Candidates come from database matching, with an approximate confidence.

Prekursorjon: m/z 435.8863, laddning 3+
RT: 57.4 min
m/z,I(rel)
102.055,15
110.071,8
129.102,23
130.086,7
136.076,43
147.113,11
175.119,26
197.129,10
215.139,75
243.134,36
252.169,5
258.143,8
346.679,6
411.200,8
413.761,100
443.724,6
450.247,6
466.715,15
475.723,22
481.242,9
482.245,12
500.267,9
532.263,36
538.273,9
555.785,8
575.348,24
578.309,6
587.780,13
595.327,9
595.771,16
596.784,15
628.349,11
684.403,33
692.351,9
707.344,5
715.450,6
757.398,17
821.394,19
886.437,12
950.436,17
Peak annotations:
imm(E) 102.055
y1 175.119
a2 215.139
b2 243.134
y5++ 346.679
y6++ 411.200
y7-CH4SO++ 443.724
y3 450.247
y7-H2O++ 466.715
y7++ 475.723
y8-CH4SO++ 500.267
y8++ 532.263
y4 578.309
y9-H2O++ 587.780
y9++ 596.784
y5-CH4SO 628.349
y5 692.351
y6-CH4SO 757.398
y6 821.394
y7-CH4SO 886.437
y7 950.436
Proposed peptide: LELEENQM[Oxidation]KR (confidence 99%)
Modified residues: oxidation on M8; Formula: C53H92N16O20S; Calculated mass: 1304.6395 Da; Precursor mass error: -1.8 ppm; Share of listed intensity explained: 52%; Protein match: ATP-binding cassette sub-family F member 2 (ABCF2, Q9UG63); Protein's organism: Homo sapiens; Precursor neutral mass: 1304.637 Da; Residues whose order the peaks leave open: M8-K9

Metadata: Taxonomy: Homo sapiens. Enzyme: trypsin. Method used for fragmentation: HCD.